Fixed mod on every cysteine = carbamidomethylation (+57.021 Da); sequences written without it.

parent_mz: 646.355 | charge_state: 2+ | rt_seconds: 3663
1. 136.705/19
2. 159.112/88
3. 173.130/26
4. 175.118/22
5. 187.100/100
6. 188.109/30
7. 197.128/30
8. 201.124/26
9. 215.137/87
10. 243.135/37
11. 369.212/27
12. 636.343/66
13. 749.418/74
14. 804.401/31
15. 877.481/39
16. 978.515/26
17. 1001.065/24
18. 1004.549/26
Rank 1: ELATQIYQVAR
ID confidence: almost certain, 99%
Mods: none
Molecular formula: C57H94N16O18
Calculated mass: 1290.6932 Da
Backbone bonds with an ion: 6 of 10
Source protein: DEAD-box ATP-dependent RNA helicase CshB (cshB, A0A0H2ZPR8)
Position in protein: 80-90
Observed mass: 1290.695 Da
Residues whose order the peaks leave open: E1-L2, Y7-A10
Peaks accounted for:
m/z 175.118: y1
m/z 215.137: a2
m/z 243.135: b2
m/z 636.343: y5
m/z 749.418: y6
m/z 877.481: y7
m/z 978.515: y8

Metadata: Species in the dataset: Streptococcus pneumoniae TIGR4 and Streptococcus pneumoniae D39. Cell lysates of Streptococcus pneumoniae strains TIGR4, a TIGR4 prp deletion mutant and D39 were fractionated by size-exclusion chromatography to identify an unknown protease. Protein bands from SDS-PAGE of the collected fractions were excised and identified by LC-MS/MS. Digestion protease: trypsin. These spectra were measured on Q Exactive HF.